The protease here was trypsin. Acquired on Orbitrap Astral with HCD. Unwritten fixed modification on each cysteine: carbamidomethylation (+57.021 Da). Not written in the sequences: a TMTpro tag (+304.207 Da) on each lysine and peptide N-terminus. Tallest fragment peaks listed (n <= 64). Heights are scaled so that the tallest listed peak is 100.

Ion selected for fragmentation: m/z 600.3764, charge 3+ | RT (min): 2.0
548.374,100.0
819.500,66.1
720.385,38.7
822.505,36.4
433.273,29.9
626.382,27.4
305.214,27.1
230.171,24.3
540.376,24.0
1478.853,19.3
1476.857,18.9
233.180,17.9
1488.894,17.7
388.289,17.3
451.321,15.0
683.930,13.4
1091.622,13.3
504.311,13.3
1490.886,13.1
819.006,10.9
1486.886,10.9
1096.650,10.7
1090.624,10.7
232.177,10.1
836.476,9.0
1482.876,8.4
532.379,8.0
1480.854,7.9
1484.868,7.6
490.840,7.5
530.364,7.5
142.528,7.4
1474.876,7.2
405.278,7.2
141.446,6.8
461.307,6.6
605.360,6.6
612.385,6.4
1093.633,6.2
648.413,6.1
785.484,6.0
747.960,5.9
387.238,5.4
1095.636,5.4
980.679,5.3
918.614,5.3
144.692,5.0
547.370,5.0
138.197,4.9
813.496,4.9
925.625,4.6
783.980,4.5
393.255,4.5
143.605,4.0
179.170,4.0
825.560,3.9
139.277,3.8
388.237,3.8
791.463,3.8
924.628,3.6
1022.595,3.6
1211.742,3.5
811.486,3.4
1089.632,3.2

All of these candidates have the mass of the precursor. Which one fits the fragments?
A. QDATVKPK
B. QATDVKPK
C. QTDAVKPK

Choice B (QATDVKPK).

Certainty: high, 99%
Peak annotations:
y1	451.321
y2	548.374
y3	980.679
y3^2	490.840
y4^2	540.376
y6^2	648.413
y7^2	683.930
b1	433.273
b2	504.311
b3	605.360
b4	720.385
b6^2	626.382
y2-H2O	530.364
a1	405.278
tag ion	305.214